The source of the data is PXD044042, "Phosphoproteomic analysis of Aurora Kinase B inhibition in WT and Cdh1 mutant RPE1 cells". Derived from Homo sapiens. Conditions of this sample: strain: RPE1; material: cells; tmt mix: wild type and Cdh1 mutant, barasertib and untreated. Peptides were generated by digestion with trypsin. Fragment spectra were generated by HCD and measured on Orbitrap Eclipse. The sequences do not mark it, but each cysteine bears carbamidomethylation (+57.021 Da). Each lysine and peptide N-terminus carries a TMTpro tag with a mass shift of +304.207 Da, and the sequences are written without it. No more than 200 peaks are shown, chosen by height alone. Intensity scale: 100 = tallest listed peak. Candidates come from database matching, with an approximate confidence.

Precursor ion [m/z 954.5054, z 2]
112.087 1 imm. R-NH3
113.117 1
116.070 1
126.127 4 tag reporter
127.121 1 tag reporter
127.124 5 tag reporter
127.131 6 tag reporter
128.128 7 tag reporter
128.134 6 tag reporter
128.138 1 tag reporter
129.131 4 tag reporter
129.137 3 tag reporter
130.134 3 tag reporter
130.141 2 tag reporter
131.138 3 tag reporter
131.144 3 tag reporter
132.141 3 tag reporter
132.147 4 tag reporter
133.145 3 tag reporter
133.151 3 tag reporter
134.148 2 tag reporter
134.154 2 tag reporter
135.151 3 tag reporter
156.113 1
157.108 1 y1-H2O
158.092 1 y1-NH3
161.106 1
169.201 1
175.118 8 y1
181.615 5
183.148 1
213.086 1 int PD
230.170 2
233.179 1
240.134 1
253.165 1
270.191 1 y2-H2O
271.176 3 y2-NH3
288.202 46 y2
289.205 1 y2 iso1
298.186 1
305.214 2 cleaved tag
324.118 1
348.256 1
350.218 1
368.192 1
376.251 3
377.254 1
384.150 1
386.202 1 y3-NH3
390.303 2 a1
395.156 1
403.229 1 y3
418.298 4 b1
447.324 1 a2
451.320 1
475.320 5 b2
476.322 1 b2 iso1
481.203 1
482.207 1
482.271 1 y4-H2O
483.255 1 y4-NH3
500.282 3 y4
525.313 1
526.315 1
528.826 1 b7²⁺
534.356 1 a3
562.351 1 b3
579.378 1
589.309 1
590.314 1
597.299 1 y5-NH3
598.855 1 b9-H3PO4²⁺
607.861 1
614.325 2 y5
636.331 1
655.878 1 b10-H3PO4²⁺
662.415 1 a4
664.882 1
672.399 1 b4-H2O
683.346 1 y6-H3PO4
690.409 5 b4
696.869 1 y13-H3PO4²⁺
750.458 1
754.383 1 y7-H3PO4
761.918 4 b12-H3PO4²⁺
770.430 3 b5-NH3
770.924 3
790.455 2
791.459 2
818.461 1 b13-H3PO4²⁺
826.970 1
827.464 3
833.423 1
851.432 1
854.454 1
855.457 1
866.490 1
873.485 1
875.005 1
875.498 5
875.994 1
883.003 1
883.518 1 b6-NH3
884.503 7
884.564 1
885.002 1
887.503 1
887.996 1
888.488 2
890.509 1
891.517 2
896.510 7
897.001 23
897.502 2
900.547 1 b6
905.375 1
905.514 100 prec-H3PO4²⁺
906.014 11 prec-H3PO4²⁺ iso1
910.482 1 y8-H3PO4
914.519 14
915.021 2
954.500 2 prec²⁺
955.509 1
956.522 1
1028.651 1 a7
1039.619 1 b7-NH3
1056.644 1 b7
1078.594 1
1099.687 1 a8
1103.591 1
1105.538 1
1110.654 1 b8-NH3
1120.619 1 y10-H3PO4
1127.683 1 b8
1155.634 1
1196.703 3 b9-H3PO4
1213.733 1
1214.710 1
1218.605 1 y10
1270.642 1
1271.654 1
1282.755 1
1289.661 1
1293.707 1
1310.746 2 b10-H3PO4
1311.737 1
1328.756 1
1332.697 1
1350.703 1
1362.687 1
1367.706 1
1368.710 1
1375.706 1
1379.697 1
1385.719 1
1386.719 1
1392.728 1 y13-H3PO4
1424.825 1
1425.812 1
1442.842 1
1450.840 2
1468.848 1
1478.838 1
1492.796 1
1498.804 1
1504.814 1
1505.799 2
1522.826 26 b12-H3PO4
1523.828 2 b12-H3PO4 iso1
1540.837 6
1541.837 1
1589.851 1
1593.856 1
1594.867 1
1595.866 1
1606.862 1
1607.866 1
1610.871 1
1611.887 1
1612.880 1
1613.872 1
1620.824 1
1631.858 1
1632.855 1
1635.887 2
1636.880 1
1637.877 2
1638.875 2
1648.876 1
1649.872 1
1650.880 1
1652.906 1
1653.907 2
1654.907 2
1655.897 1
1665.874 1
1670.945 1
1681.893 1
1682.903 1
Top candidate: LGSQPIRAS[Phospho]NPDLR (0.99)
Error: +0.6 ppm
Bonds covered: 12 of 13
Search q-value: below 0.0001
Source protein: TRAF2 and NCK-interacting protein kinase (TNIK, Q9UKE5)
Protein positions: 699-712
Precursor neutral mass: 1906.996 Da